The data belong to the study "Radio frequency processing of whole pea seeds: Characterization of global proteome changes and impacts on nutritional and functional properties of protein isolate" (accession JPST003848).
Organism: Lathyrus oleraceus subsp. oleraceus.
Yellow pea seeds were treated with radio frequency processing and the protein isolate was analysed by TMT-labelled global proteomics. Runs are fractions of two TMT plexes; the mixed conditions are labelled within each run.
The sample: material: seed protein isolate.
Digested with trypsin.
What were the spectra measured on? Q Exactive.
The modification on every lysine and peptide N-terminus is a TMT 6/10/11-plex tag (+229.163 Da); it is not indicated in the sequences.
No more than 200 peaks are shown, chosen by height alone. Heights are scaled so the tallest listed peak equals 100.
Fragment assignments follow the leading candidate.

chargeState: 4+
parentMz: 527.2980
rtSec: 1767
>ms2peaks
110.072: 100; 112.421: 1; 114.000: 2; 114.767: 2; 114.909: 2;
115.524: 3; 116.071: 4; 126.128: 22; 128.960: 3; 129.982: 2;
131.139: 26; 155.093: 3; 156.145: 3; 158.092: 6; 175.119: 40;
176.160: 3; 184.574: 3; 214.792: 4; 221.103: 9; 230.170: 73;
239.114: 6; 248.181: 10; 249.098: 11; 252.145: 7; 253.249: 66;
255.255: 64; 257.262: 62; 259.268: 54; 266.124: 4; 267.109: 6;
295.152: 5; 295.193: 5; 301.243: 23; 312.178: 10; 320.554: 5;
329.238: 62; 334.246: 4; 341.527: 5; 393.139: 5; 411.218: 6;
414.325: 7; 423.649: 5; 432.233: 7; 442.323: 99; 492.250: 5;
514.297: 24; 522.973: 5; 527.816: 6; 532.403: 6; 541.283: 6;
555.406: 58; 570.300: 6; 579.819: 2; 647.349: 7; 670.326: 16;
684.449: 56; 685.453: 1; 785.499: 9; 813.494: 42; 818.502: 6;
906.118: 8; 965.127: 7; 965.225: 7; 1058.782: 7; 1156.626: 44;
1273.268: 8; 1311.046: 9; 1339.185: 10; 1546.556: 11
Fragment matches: 175.12 [y1 +R] | 312.18 [y2 +H] | 541.28 [y4 +TQ] | 670.33 [y5 +E] | 514.30 [y6²⁺ +K] | 1156.63 [y7 +E] | 647.35 [y8²⁺ +H] | 329.24 [b1 +V] | 442.32 [b2 +L] | 555.41 [b3 +L] | 684.45 [b4 +E] | 813.49 [b5 +E] | 158.09 [y1-NH3] | 295.15 [y2-NH3] | 570.30 [y7-NH3²⁺] | 301.24 [a1] | 414.33 [a2] | 785.50 [a5] | 239.11 [int. EH-CO] | 249.10 [int. EH-H2O] | 266.12 [int. QH] | 267.11 [int. EH] | 110.07 [imm. H] | 230.17 [whole tag] | 126.13 [reporter] | 131.14 [reporter] | 685.45 [b4 13C]
Best hit: VLLEEHEKETQHR (secure)
Elemental formula: C86[13C]8H154N24[15N]2O28
Monoisotopic mass: 2105.1635 Da
Precursor mass error: -0.3 ppm
Explained intensity: 63%
Precursor neutral mass: 2105.163 Da
Order not shown by the fragments: T10-Q11